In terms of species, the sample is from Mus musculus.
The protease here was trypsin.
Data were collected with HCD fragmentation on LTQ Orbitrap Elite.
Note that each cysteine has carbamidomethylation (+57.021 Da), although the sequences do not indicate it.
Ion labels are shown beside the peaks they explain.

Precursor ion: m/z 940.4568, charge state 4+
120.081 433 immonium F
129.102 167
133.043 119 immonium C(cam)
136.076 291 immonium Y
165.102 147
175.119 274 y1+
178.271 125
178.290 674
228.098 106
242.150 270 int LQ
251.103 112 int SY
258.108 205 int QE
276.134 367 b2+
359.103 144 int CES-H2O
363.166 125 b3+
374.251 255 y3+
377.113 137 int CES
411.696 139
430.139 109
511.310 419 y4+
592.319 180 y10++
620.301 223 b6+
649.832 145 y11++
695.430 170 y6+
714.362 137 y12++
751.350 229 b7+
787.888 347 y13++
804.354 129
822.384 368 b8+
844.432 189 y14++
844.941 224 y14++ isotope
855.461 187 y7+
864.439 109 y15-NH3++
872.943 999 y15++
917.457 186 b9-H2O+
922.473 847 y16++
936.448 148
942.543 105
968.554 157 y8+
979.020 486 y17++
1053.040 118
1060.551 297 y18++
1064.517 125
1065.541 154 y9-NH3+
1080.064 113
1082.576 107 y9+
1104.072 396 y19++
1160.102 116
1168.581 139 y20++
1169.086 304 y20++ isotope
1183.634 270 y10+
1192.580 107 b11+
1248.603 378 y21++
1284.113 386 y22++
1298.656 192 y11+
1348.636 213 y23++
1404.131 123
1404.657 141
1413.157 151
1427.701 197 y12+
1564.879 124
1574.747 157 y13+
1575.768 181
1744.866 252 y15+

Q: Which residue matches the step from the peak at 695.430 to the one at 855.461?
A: The two peaks differ by 160.031; this matches cysteine (C) with carbamidomethylation, residue mass 160.031.

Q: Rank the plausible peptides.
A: FQSSAVMALQEACESYLVGLFEDTNLCAIHAKR (99%)

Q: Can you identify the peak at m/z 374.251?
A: The annotation at m/z 374.251 is y3+, which stands for the last 3 residues (AKR), charge 1+.